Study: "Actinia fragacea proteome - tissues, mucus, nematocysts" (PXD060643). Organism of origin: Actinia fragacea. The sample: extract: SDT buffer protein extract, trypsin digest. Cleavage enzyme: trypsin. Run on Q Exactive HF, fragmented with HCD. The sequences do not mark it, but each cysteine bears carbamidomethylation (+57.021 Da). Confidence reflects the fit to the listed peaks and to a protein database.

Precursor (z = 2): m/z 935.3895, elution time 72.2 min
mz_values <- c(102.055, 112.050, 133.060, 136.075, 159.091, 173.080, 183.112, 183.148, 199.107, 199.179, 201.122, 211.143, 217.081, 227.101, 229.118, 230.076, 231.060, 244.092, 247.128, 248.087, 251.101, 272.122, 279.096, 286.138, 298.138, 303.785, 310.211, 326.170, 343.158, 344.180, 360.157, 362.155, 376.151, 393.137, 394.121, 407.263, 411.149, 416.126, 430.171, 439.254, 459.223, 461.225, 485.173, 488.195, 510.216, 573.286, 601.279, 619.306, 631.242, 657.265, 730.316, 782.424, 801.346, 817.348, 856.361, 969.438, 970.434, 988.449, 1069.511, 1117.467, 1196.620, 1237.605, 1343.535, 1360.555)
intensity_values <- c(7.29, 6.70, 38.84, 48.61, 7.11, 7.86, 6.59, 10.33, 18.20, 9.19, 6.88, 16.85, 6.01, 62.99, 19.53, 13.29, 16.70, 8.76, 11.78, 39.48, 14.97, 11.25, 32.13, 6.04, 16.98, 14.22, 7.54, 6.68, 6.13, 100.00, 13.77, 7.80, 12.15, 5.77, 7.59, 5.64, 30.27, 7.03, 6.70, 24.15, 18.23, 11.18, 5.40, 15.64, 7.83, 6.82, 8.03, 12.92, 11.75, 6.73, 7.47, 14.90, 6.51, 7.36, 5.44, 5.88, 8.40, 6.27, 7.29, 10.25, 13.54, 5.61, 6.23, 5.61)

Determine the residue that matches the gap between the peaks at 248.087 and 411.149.
A difference of 163.062 is observed; it matches tyrosine (Y), residue mass 163.063.

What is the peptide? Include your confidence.
DTVGDIESNWNEVYDN
Est. probability: 0.99

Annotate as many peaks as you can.
102.055 immonium E | 133.060 y1+ | 136.075 immonium Y | 159.091 immonium W | 217.081 b2+ | 230.076 y2-H2O+ | 231.060 y2-NH3+ | 248.087 y2+ | 272.122 internal VGD | 286.138 internal GDI | 298.138 b3-H2O+ | 343.158 internal NEV | 393.137 y3-H2O+ | 394.121 y3-NH3+ | 411.149 y3+ | 430.171 internal WNE | 488.195 b5+ | 510.216 y4+ | 573.286 a6+ | 601.279 b6+ | 730.316 b7+ | 817.348 b8+ | 1117.467 b10+ | 1343.535 b12-NH3+ | 1360.555 b12+

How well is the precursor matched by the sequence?
Calc. m/z 935.3923, error -3.0 ppm.

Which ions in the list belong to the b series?
b2, b5, b6, b7, b8, b10 and b12.

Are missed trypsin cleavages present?
No.

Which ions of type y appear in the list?
y1, y2, y3 and y4.